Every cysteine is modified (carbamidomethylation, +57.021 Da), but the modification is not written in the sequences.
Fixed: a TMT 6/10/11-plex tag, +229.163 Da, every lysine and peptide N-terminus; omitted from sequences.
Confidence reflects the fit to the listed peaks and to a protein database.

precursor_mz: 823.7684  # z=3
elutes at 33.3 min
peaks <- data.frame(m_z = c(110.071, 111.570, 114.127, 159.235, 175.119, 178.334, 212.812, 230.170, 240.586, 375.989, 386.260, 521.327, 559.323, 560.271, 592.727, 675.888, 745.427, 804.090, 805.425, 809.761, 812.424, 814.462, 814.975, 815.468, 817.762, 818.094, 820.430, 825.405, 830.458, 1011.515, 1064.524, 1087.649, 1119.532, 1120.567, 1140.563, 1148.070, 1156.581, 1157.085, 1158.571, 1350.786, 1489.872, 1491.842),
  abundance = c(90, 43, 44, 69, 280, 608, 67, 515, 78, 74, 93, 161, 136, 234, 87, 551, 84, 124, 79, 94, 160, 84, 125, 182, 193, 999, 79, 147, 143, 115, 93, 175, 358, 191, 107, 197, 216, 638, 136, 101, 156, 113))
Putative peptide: ISREECDKYALQSQQR
ID confidence: 60%
Lower-ranked matches: something unlisted (prob. 40%)
Measured neutral mass: 2468.283 Da
Peaks accounted for:
  175.119 y1
  230.170 whole tag
  560.271 b7 2+
  675.888 y9 2+
  817.762 prec-H2O 3+
  818.094 prec-NH3 3+
  820.430 b9 2+
  830.458 y7
  1011.515 b13-NH3 2+
  1119.532 b7
  1350.786 y9

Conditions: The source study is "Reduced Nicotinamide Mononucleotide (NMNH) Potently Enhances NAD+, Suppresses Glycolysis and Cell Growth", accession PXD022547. This one is from Homo sapiens. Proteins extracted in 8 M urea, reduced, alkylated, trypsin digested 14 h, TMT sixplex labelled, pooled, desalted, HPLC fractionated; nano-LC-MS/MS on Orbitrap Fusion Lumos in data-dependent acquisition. Recorded for this sample: material: cultured cells. Cleavage enzyme: trypsin. The instrument was Orbitrap Fusion Lumos, and the fragmentation method was HCD.